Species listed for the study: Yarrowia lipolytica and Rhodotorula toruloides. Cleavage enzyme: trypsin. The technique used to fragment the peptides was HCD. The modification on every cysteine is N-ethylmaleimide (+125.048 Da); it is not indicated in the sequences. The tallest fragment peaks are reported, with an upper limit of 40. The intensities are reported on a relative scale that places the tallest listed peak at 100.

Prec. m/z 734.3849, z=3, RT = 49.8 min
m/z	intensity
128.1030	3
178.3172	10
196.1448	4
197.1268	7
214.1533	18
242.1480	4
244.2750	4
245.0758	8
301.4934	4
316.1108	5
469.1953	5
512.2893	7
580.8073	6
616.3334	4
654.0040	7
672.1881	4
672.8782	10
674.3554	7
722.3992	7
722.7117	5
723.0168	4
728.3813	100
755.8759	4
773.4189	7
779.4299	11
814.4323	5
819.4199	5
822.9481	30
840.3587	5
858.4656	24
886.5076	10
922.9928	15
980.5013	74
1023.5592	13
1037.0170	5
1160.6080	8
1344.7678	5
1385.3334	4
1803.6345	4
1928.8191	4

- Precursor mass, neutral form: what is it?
  2200.133 Da; that is (m/z − 1.00728) times 3.

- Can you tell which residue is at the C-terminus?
  R = arginine.

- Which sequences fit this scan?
  #1 QIDEASNVLAHHLVQSGVQR, probability 99%

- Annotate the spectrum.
  a2 (214.1533); b2 (242.1480); int DE (245.0758); int DEA (316.1108); b4-NH3 (469.1953); y9++ (512.2893); y10++ (580.8073); y11++ (616.3334); y18+++ (654.0040); y12++ (672.8782); y6 (674.3554); y13++ (722.3992); precursor-H2O+++ (728.3813); b14-NH3++ (755.8759); y7 (773.4189); y14++ (779.4299); y15-NH3++ (814.4323); b15-H2O++ (819.4199); y15++ (822.9481); b8-NH3 (840.3587); y16++ (858.4656); y8 (886.5076); y17++ (922.9928); y18++ (980.5013); y9 (1023.5592); y10 (1160.6080); y12 (1344.7678)